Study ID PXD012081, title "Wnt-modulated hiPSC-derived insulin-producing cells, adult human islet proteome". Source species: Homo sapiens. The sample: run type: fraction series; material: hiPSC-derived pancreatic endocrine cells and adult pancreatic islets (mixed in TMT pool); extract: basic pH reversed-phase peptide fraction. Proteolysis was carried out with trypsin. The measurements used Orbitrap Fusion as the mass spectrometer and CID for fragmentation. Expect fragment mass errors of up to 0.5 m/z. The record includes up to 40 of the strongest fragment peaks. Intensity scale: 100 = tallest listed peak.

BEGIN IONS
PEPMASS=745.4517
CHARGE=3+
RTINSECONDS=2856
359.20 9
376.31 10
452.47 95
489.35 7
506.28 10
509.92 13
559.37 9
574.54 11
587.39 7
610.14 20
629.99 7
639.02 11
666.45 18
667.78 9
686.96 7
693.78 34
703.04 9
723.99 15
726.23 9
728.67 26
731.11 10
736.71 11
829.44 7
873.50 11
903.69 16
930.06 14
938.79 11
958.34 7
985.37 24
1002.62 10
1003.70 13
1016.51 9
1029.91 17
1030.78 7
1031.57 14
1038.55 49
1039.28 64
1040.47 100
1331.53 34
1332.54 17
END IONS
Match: [TMT6plex]-K[TMT6plex]LEEEEDGK[TMT6plex]LK[TMT6plex]
ID confidence: firm, 99%
Chemical formula: C88[13C]16H176N18[15N]4O30 | Theoretical neutral mass: 2233.3341 Da | Mass error: -0.4 ppm | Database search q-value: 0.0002 | Source protein: DNA topoisomerase 1 (TOP1, P11387) | Location: 164-174
Marked peaks: 376.31 is y1, 489.35 is y2, 903.69 is y4, 452.47 is y4^2, 509.92 is y5^2, 574.54 is y6^2, 639.02 is y7^2, 587.39 is b1, 829.44 is b3, 1331.53 is b7, 666.45 is b7^2, 873.50 is b9^2, 930.06 is b10^2, 359.20 is y1-NH3, 629.99 is y7-H2O^2, 559.37 is a1, 1332.54 is b7 iso1